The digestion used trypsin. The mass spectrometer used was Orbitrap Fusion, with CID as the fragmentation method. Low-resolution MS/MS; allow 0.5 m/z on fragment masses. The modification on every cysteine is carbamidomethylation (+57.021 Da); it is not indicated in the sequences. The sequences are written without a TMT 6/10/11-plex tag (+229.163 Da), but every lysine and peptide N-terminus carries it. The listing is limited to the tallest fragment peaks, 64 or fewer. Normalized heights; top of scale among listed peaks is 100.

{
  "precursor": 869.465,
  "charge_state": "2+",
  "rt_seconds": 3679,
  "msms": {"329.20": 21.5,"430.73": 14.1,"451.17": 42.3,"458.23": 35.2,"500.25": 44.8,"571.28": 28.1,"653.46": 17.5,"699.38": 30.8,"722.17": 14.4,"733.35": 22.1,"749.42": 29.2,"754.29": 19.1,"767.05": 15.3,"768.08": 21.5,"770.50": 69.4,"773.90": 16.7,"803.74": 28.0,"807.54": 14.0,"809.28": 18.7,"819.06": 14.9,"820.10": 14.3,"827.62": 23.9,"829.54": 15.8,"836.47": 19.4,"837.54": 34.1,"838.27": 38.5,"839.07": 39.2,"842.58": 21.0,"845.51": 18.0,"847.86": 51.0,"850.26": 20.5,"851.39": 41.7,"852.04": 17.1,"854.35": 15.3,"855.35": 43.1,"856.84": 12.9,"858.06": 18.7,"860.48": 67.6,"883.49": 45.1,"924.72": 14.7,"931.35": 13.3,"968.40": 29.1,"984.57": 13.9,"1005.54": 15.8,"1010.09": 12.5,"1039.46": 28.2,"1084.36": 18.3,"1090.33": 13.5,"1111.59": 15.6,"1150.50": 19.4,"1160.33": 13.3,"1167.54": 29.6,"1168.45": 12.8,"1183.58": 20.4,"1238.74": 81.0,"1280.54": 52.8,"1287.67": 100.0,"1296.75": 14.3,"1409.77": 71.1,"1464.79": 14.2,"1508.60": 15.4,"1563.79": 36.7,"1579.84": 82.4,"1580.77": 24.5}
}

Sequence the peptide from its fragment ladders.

The 2+ precursor ion, m/z 869.465, has neutral mass 1736.915 Da.

For the y series, read from the C-terminus and start from water plus a proton (19.018):
y ion 451.17: +432.15 = a stretch that the mass alone does not identify
y ion 754.29: +303.12 = a gap that could be F + R, or M(+15.99) + R
y ion 855.35: +101.06 = T
y ion 968.40: +113.05 = L/I
y ion 1039.46: +71.06 = A
y ion 1167.54: +128.08 = Q
y ion 1280.54: +113.00 = L/I
y ion 1409.77: +129.23 = E
From the final y ion to the whole peptide (MH+): 328.15 = V with the terminal +229.16

b series | from N-terminus | start H+ (1.007):
b1 329.20: +328.19 = V with the terminal +229.16
b2 458.23: +129.03 = E
b3 571.28: +113.05 = L/I
b4 699.38: +128.10 = Q
b5 770.50: +71.12 = A
b6 883.49: +112.99 = L/I
b7 984.57: +101.08 = T
b ion 1287.67: +303.10 = a gap that could be F + R, or M(+15.99) + R
b ion 1563.79: +276.12 = a gap that could be E + F, or E + M(+15.99), or L/I + Y
Gap between the last b ion and the whole peptide (MH+, less water): 156.12 = R

Together the steps give VELQALT<gap 303.10><gap 276.12>R, with each open stretch written as its mass. Each L may be isoleucine.

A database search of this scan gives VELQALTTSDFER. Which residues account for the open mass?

The gap of 303.10 is TSD, calculated 303.107.
The gap of 276.12 is FE, calculated 276.111.
The peptide's calculated mass is 1736.915 Da.

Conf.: very strong, 99%
Marked peaks:
451.17  y3
754.29  y6
855.35  y7
968.40  y8
1039.46  y9
1167.54  y10
1280.54  y11
1409.77  y12
329.20  b1
458.23  b2
571.28  b3
699.38  b4
770.50  b5
883.49  b6
984.57  b7
1287.67  b10
1563.79  b12
838.27  y7-NH3
1150.50  y10-NH3
860.48  precursor-H2O^2
1168.45  y10 M+1